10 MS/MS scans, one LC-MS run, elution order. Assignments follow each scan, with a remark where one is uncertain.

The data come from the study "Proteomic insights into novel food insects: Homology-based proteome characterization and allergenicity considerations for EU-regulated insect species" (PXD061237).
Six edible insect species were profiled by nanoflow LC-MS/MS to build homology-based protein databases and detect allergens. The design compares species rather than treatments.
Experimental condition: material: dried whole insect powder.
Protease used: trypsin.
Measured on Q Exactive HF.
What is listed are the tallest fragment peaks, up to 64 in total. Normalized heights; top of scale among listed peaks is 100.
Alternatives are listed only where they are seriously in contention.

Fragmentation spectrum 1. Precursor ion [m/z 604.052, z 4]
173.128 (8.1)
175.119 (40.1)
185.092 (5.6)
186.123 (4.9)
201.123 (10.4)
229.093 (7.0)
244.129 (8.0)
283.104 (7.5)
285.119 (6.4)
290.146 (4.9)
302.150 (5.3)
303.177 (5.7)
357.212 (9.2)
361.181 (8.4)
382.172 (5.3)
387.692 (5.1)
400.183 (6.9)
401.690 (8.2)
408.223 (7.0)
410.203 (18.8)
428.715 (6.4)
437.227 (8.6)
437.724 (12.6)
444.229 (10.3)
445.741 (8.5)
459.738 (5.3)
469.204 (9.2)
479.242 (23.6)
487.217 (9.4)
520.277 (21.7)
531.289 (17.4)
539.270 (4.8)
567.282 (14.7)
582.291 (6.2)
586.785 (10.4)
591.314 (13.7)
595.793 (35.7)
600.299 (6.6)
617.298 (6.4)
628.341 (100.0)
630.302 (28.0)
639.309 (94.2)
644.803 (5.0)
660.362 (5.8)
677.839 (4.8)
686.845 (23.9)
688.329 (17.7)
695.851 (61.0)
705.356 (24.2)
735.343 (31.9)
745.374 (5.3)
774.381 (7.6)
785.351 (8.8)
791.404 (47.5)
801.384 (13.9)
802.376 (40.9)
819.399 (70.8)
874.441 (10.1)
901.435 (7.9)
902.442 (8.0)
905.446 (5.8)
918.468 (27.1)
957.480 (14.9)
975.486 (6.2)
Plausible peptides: none found

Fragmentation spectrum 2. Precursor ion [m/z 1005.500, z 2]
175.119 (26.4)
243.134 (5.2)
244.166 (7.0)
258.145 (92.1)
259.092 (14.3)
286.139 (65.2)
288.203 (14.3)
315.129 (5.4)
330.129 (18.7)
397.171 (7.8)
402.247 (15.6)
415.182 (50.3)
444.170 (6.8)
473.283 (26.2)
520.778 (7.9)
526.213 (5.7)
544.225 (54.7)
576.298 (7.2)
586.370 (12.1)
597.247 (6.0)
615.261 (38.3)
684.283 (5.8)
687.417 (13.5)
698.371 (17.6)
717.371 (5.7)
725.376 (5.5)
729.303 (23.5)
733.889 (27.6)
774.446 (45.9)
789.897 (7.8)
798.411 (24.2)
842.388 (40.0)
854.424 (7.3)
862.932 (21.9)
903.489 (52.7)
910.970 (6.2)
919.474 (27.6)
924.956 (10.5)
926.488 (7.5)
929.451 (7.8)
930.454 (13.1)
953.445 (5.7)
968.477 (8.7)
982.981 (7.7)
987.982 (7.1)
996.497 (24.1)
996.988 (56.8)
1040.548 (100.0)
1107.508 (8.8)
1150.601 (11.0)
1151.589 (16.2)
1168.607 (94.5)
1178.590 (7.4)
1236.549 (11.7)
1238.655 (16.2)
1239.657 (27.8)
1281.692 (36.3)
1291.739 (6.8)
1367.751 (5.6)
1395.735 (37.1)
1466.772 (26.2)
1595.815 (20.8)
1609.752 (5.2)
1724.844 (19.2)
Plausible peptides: {"(cam)-DLEEANIQHESTLANLR": "90%"}
Fragment ions:
175.119	y1
288.203	y2
402.247	y3
473.283	y4
586.370	y5
687.417	y6
774.446	y7
903.489	y8
1040.548	y9
520.778	y9++
1168.607	y10
1281.692	y11
1395.735	y12
698.371	y12++
1466.772	y13
733.889	y13++
1595.815	y14
798.411	y14++
1724.844	y15
862.932	y15++
919.474	y16++
286.139	b2
415.182	b3
544.225	b4
615.261	b5
729.303	b6
842.388	b7
1107.508	b9
1236.549	b10
1150.601	y10-H2O
1151.589	y10-NH3
576.298	y10-NH3++
725.376	y13-NH3++
789.897	y14-NH3++
854.424	y15-NH3++
397.171	b3-H2O
526.213	b4-H2O
597.247	b5-H2O
258.145	a2
996.497	parent-H2O++
996.988	parent-NH3++
243.134	int(LE)
259.092	int(EE)
315.129	int(EAN)
330.129	int(EEA)
444.170	int(EEAN)

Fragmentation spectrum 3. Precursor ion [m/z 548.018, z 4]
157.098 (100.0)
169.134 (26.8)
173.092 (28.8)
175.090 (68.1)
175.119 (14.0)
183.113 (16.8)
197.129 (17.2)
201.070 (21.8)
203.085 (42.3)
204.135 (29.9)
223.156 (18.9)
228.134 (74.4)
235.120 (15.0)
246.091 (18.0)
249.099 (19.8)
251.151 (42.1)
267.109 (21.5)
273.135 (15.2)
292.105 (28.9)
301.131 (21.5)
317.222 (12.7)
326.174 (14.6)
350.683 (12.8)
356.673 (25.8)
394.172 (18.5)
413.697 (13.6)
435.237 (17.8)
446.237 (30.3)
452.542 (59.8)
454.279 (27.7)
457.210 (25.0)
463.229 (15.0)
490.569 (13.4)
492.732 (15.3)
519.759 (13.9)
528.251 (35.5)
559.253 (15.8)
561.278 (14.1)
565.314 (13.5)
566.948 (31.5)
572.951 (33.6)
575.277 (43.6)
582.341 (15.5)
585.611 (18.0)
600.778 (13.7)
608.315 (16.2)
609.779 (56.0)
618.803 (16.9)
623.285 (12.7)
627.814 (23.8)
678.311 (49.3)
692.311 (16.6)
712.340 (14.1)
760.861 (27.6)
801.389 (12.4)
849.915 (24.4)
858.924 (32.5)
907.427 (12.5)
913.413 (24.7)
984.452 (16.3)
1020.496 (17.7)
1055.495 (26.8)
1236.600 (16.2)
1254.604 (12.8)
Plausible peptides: {"GVAMNPVEHPHGGGNH(ox)QHIGK": "60%", "GVAMNPVEHP(ox)HGGGNHQHIGK": "5%"}
These differ only in where the modification sits.
Fragment ions (first sequence):
204.135	y2
317.222	y3
454.279	y4
582.341	y5
1020.496	y10
1254.604	y12
627.814	y12++
760.861	y14++
858.924	y16++
572.951	y16+++
157.098	b2
228.134	b3
565.314	y5-NH3
801.389	y15-H2O++
849.915	y16-H2O++
907.427	y17-NH3++
984.452	b19-H2O++
326.174	int(PVE)
463.229	int(PVEH)

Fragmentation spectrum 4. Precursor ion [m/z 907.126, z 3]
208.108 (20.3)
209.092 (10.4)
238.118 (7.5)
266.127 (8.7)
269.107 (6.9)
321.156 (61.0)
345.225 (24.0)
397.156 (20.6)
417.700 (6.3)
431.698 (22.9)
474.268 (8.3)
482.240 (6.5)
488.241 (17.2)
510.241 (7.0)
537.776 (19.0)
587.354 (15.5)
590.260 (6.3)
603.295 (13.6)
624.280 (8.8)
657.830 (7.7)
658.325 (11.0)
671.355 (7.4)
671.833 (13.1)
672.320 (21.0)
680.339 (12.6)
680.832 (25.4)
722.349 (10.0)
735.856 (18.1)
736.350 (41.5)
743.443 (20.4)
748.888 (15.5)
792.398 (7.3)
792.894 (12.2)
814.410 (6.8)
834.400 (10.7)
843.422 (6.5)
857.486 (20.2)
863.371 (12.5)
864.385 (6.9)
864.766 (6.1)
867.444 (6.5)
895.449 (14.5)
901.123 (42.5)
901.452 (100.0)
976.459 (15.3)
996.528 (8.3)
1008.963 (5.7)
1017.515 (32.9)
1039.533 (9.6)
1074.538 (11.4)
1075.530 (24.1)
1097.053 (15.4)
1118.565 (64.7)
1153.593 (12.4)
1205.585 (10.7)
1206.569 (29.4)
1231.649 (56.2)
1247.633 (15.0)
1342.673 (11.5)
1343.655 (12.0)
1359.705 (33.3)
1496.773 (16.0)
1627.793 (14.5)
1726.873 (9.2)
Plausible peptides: unassigned

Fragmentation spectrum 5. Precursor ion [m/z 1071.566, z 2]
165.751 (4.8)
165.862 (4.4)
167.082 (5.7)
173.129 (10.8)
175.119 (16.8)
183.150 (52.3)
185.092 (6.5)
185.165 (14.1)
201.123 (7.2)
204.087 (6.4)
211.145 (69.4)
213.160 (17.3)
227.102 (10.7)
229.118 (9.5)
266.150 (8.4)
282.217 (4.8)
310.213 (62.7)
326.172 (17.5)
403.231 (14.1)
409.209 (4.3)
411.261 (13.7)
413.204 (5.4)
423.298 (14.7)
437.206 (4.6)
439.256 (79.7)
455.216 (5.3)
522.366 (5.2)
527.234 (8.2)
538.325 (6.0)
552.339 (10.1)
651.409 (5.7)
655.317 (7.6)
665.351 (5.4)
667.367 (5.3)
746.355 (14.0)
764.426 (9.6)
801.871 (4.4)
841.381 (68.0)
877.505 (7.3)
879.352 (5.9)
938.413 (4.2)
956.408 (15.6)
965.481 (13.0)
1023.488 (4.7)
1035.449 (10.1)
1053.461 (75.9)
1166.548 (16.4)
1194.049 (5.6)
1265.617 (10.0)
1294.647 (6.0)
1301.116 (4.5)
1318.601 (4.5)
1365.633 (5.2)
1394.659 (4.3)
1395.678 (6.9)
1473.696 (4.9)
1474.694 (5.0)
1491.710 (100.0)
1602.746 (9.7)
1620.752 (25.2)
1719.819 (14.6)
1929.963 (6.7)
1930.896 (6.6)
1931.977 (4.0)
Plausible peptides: unidentified

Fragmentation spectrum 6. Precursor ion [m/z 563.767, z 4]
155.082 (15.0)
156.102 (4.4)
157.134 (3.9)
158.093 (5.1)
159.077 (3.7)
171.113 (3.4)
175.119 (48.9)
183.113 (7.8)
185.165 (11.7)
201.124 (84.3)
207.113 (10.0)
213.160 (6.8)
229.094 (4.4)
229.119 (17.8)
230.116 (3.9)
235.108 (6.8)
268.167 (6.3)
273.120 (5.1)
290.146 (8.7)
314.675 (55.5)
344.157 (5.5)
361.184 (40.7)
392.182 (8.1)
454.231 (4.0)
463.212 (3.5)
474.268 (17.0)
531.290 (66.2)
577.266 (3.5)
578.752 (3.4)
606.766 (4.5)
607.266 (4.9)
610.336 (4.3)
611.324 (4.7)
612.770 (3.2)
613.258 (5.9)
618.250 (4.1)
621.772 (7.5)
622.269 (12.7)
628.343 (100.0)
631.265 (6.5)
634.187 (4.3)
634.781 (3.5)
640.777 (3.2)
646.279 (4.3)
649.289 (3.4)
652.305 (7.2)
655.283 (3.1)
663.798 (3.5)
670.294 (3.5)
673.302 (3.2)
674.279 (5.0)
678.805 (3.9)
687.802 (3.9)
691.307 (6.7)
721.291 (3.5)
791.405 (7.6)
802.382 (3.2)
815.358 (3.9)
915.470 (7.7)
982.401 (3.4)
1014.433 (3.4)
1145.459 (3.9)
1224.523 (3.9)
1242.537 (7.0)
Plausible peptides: unassigned

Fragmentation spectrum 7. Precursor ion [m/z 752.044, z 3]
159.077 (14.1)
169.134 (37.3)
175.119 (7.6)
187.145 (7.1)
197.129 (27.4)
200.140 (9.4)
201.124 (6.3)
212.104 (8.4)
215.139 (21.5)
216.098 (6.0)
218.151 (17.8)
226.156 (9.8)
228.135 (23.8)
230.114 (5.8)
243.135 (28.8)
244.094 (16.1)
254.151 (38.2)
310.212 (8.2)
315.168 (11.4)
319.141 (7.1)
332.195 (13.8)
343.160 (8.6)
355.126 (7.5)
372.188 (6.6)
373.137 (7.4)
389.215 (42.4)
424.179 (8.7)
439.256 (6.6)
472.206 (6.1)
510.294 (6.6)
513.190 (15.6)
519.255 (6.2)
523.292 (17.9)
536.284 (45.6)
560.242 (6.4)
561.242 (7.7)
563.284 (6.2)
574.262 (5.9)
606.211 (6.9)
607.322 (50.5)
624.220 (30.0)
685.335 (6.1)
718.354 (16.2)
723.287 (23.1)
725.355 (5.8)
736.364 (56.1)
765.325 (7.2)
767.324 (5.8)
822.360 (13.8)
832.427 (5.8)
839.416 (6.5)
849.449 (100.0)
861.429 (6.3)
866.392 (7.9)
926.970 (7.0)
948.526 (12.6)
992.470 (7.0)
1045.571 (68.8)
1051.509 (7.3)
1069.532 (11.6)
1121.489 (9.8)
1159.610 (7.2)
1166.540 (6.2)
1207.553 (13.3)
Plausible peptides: {"GTLEDQVVQTNPVLEAFGNAK, carrying an aluminium ion in place of three protons (+23.958 Da) at an undetermined site": "90%"}
Fragment ions:
218.151	y2
332.195	y3
389.215	y4
536.284	y5
607.322	y6
736.364	y7
849.449	y8
948.526	y9
1045.571	y10
523.292	y10++
1159.610	y11
159.077	b2
767.324	b7
866.392	b8
200.140	y2-H2O
201.124	y2-NH3
315.168	y3-NH3
372.188	y4-NH3
519.255	y5-NH3
718.354	y7-H2O
832.427	y8-NH3
254.151	b3-H2O
169.134	int(PV-CO)
187.145	int(TL-CO)
197.129	int(PV)
212.104	int(NP)
215.139	int(TL)
216.098	int(TN)
228.135	int(QV)
230.114	int(QT)
243.135	int(LE)
244.094	int(DQ)
310.212	int(PVL)
319.141	int(FGN)
343.160	int(DQV)
439.256	int(PVLE)
510.294	int(PVLEA)

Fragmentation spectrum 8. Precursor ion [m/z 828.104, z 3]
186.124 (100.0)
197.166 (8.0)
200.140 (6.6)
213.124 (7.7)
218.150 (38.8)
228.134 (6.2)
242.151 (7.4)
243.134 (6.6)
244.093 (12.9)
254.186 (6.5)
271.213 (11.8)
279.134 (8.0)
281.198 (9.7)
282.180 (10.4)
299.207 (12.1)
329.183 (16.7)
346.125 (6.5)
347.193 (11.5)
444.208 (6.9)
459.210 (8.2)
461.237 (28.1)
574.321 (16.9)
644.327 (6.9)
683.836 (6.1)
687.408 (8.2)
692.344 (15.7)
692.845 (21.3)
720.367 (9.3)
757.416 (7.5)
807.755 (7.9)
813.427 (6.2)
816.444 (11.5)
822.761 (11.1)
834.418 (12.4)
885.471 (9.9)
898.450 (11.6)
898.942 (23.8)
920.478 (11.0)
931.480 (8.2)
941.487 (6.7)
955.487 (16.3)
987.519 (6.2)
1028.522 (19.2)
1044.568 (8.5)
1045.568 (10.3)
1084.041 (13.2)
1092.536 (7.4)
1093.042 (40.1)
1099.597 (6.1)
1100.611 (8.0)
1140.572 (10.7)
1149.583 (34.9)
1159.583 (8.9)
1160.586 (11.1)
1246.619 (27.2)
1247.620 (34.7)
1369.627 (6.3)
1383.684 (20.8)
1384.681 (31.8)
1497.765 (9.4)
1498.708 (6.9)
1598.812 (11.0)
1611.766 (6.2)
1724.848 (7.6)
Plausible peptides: {"(cam)-KLESELQTLHSDLDELLNEAK": "85%"}
Fragment ions:
218.150	y2
347.193	y3
461.237	y4
574.321	y5
687.408	y6
816.444	y7
931.480	y8
1044.568	y9
1159.583	y10
1246.619	y11
1383.684	y12
692.344	y12++
1092.536	y19++
186.124	b1
299.207	b2
644.327	b5
757.416	b6
885.471	b7
1099.597	b9
898.450	b15++
200.140	y2-H2O
329.183	y3-H2O
444.208	y4-NH3
683.836	y12-NH3++
1084.041	y19-NH3++
1140.572	y20-NH3++
281.198	b2-H2O
282.180	b2-NH3
271.213	a2
228.134	int(LN)
242.151	int(LQ)
243.134	int(LE)
244.093	int(NE)
346.125	int(ESE)
459.210	int(LESE)
692.845	y12++ isotope
1045.568	y9 isotope
1160.586	y10 isotope
1247.620	y11 isotope
1384.681	y12 isotope

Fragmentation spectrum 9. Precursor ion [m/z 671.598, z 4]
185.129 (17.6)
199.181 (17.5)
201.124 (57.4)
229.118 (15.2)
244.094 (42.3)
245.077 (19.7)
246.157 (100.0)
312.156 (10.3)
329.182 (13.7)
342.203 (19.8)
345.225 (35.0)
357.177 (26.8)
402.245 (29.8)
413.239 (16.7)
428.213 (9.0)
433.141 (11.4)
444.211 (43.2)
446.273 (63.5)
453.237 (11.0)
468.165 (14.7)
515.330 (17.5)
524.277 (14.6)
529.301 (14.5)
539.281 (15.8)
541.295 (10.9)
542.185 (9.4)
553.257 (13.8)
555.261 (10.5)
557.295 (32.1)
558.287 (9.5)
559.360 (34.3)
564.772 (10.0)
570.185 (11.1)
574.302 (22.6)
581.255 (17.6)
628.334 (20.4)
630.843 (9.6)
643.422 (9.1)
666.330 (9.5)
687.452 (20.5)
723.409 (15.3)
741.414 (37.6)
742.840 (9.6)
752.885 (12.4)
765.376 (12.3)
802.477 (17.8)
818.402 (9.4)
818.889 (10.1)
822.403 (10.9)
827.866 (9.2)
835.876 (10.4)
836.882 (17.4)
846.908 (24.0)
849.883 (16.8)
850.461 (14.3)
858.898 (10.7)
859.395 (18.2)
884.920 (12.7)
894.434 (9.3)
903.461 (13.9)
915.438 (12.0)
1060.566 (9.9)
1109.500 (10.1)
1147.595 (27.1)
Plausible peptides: {"SLQDIIAILGMDELSEEDKLTVAR and an aluminium ion in place of three protons (+23.958 Da), position not fixed by the fragments": "90%"}
Fragment ions:
246.157	y2
345.225	y3
446.273	y4
559.360	y5
687.452	y6
802.477	y7
1060.566	y9
1147.595	y10
574.302	y10++
630.843	y11++
752.885	y13++
818.402	y14++
846.908	y15++
903.461	y16++
201.124	b2
329.182	b3
468.165	b4
581.255	b5
765.376	b7
312.156	b3-NH3
553.257	a5
185.129	int(IA)
245.077	int(DE)
433.141	int(GMDE)

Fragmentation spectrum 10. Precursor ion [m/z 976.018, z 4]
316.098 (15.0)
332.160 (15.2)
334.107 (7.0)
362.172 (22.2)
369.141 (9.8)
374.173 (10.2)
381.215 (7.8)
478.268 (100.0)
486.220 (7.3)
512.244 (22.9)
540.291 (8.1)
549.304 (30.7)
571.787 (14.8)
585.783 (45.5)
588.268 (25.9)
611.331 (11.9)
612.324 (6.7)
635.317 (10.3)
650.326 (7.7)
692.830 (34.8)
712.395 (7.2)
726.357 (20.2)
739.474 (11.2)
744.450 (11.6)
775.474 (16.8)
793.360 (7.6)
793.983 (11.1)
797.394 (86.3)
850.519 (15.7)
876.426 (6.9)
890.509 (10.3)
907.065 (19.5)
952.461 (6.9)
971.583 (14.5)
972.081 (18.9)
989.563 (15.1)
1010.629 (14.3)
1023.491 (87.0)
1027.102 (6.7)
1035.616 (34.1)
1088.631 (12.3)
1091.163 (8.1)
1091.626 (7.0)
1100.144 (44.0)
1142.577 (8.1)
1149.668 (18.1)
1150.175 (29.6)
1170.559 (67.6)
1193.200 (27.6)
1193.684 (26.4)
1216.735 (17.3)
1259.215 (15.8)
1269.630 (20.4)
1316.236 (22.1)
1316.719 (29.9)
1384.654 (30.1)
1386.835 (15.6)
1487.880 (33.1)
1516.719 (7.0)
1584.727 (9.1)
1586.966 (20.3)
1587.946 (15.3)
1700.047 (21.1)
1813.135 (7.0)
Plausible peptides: {"FAAIHADAPEFVDMSVEQEILVTGIKVVDLLAPYAK via the M+1 peak": "85%"}
Fragment ions:
381.215	y3
478.268	y4
549.304	y5
775.474	y7
890.509	y8
989.563	y9
1088.631	y10
1216.735	y11
1386.835	y13
1487.880	y14
744.450	y14++
1586.966	y15
793.983	y15++
1700.047	y16
850.519	y16++
1813.135	y17
907.065	y17++
971.583	y18++
1035.616	y19++
1100.144	y20++
1149.668	y21++
1193.200	y22++
1316.236	y24++
540.291	b5
611.331	b6
726.357	b7
797.394	b8
1023.491	b10
512.244	b10++
1170.559	b11
585.783	b11++
1269.630	b12
635.317	b12++
1384.654	b13
692.830	b13++
1027.102	y19-NH3++
1091.626	y20-NH3++
876.426	b9-H2O
1584.727	b15-H2O
316.098	int(DMS-H2O)
332.160	int(APY)
334.107	int(DMS)
362.172	int(FVD)
374.173	int(PEF)
486.220	int(VEQE)
588.268	int(PEFVD)
972.081	y18++ isotope
1150.175	y21++ isotope